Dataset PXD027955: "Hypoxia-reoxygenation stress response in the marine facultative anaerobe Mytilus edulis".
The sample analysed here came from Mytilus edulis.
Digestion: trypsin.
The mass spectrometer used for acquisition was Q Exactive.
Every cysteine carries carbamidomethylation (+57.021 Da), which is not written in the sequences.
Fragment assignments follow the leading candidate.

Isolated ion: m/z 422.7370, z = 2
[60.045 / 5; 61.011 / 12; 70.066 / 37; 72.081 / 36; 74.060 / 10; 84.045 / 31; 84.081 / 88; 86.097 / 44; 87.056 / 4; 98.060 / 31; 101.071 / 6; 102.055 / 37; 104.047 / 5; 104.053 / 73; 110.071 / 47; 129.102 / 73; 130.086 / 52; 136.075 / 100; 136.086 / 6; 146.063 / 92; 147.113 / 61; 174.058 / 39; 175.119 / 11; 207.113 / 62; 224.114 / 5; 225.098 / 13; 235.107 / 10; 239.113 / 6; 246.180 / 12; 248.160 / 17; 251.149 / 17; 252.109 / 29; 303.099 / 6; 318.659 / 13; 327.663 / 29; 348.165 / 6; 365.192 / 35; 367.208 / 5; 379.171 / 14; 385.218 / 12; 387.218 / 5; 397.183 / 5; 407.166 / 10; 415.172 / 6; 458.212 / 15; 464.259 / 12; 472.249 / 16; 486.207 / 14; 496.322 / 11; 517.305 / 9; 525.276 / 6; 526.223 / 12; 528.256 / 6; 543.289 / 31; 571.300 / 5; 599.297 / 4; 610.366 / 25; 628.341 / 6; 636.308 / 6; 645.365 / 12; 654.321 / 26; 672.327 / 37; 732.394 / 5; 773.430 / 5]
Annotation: 147.113 (y(1)) | 246.180 (y(2)) | 496.322 (y(4)) | 610.366 (y(5)) | 773.430 (y(6)) | 387.218 (y(6)²⁺) | 235.107 (b(2)) | 486.207 (b(4)) | 599.297 (b(5)) | 129.102 (y(1)-H2O) | 130.086 (y(1)-NH3) | 207.113 (a(2)) | 458.212 (a(4)) | 571.300 (a(5)) | 365.192 (internal-NHL) | 415.172 (internal-YNH) | 464.259 (internal-NHLV) | 528.256 (internal-YNHL) | 72.081 (immonium V) | 84.081 (immonium K-NH3) | 86.097 (immonium L/I) | 87.056 (immonium N) | 110.071 (immonium H) | 136.075 (immonium Y)
Call: AYNHLVK, 99%
Mods: none; Formula: C39H61N11O10; Calculated mass: 843.4603 Da; Error: -1.0 ppm; Intensity explained: 50%; Cleavages seen: 6 of 6; Measured neutral mass: 843.459 Da; Order taken from the database: none